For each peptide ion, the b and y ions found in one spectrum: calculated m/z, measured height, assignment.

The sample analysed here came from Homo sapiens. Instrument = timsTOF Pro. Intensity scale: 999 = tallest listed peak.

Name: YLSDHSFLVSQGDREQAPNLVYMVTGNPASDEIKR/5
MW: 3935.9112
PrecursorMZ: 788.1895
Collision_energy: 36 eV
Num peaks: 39
303.214 504 y(2)
374.203 367 y(6)++
458.248 734 y(8)++
515.270 316 y(9)++
531.766 461 b(9)++
543.781 538 y(10)++
545.341 230 y(4)
594.304 999 y(11)++
616.273 299 b(5)
643.839 692 y(12)++
660.367 478 y(5)
703.305 324 b(6)
709.359 418 y(13)++
747.400 410 y(6)
790.891 529 y(14)++
818.437 418 y(7)
840.425 470 y(15)++
850.373 85 b(7)
867.908 324 b(15)++
896.967 205 y(16)++
915.489 478 y(8)
931.937 478 b(16)++
963.457 555 b(8)
967.456 683 b(17)++
1015.982 444 b(18)++
1029.532 196 y(9)
1062.526 316 b(9)
1073.003 563 b(19)++
1086.554 85 y(10)
1102.062 418 y(20)++
1129.545 179 b(20)++
1149.557 606 b(10)
1179.080 341 b(21)++
1187.601 393 y(11)
1260.611 265 b(22)++
1286.670 282 y(12)
1394.688 290 y(25)++
1417.710 77 y(13)
1511.722 444 b(27)++

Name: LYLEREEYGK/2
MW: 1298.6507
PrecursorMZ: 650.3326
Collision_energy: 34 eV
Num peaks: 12
204.134 999 y(2)
277.155 327 b(2)
367.198 327 y(3)
496.240 327 y(4)
519.281 490 b(4)
781.384 327 y(6)
910.427 381 y(7)
933.468 300 b(7)
1023.511 318 y(8)
1096.531 82 b(8)
1153.552 427 b(9)
1186.574 136 y(9)

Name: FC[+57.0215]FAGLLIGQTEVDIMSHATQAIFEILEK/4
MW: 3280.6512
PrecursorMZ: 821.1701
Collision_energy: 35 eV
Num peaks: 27
276.155 597 y(2)
308.106 999 b(2)
389.239 231 y(3)
446.263 877 y(7)++
455.175 305 b(3)
502.324 536 y(4)
526.212 402 b(4)
583.233 743 b(5)
631.366 122 y(5)
696.317 500 b(6)
700.383 889 y(12)++
743.899 755 y(13)++
778.435 585 y(6)
809.401 889 b(7)
809.419 268 y(14)++
891.519 366 y(7)
923.474 536 y(16)++
962.556 755 y(8)
973.009 500 y(17)++
979.507 305 b(9)
1037.530 402 y(18)++
1088.054 512 y(19)++
1090.614 670 y(9)
1180.594 512 y(21)++
1191.662 219 y(10)
1399.758 244 y(12)
1486.790 317 y(13)

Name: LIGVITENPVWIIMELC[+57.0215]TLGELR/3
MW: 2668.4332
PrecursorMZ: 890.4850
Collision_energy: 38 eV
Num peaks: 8
227.175 155 b(2)
474.267 964 y(4)
496.349 448 b(5)
587.351 999 y(5)
688.399 379 y(6)
1036.604 551 b(10)
1090.556 758 y(9)
1222.683 586 b(11)

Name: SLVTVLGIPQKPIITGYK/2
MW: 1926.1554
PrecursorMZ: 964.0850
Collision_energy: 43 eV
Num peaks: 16
310.176 999 y(2)
367.198 785 y(3)
401.239 196 b(4)
468.245 749 y(4)
581.329 856 y(5)
613.392 642 b(6)
670.413 660 b(7)
694.413 446 y(6)
783.497 339 b(8)
919.561 803 y(8)
1144.672 767 y(10)
1257.757 250 y(11)
1314.778 874 y(12)
1346.841 392 b(13)
1427.862 678 y(13)
1627.978 428 y(15)

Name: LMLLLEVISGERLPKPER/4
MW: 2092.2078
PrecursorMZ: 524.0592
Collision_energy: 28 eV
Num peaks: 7
401.214 426 y(3)
448.277 466 y(7)++
512.799 586 y(8)++
584.825 693 y(10)++
641.367 506 y(11)++
755.423 519 y(13)++
811.965 999 y(14)++

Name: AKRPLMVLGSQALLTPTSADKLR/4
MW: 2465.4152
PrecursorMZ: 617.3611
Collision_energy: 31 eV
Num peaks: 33
349.213 764 b(6)++
398.747 816 b(7)++
416.298 591 y(3)
444.251 999 y(8)++
455.289 693 b(8)++
494.775 571 y(9)++
527.315 398 b(10)++
531.325 214 y(4)
551.317 285 y(10)++
566.377 92 b(5)
591.345 449 b(11)++
602.362 214 y(5)
607.859 418 y(11)++
626.863 795 b(12)++
643.377 469 y(12)++
683.405 560 b(13)++
689.394 102 y(6)
697.418 652 b(6)
707.407 571 y(13)++
790.442 469 y(7)
790.471 367 b(15)++
796.486 428 b(7)
835.975 204 y(16)++
887.495 489 y(8)
889.521 449 b(17)++
909.570 92 b(8)
966.592 418 b(9)
988.542 438 y(9)
1053.624 367 b(10)
1101.626 438 y(10)
1181.682 255 b(11)
1252.719 500 b(12)
1285.747 734 y(12)